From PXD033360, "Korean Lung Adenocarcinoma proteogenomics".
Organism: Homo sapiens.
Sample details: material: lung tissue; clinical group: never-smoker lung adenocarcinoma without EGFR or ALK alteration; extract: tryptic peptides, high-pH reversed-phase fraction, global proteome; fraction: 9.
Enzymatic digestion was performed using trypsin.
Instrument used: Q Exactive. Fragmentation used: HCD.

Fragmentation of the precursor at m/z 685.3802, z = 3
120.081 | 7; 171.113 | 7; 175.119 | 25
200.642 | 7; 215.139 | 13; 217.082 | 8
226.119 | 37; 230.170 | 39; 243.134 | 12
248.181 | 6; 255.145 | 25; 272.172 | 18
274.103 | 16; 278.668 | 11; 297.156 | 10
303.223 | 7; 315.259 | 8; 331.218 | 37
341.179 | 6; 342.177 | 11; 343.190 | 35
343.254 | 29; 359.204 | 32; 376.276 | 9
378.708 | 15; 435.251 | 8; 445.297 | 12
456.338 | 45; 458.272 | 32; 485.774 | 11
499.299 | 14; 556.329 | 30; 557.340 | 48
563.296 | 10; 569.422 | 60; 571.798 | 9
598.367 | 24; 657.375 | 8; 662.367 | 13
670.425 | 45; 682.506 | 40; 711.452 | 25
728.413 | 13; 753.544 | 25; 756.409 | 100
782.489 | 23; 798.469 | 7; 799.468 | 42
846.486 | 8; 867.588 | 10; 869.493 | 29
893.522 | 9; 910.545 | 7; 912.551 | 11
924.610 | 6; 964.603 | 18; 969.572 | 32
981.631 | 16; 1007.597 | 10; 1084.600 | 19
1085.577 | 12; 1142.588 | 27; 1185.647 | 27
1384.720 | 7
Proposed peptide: [+229.1629]-TPQEAITDGLEIVVSPR
How sure: near certain
Modified residues: a TMT 6/10/11-plex tag on the N-terminus; Elemental formula: C87[13C]4H153N22[15N]O30; Calculated mass: 2053.1258 Da; Explained intensity: 57%; Bond coverage: 14 of 16; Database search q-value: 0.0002; Measured neutral mass: 2053.119 Da; Order not fixed by the main ion series: P2-Q3, E4-A5
Labelled peaks:
175.119 y1
272.172 y2
359.204 y3
458.272 y4
557.340 y5
670.425 y6
799.468 y7
912.551 y8
969.572 y9
1084.600 y10
1185.647 y11
331.218 b1
556.329 b3
756.409 b5
869.493 b6
1085.577 b8
1142.588 b9
1384.720 b11
255.145 y2-NH3
342.177 y3-NH3
303.223 a1
728.413 a5
171.113 int GL
215.139 int IT
217.082 int TD
226.119 int PQ
243.134 int LE
274.103 int TDG
230.170 whole tag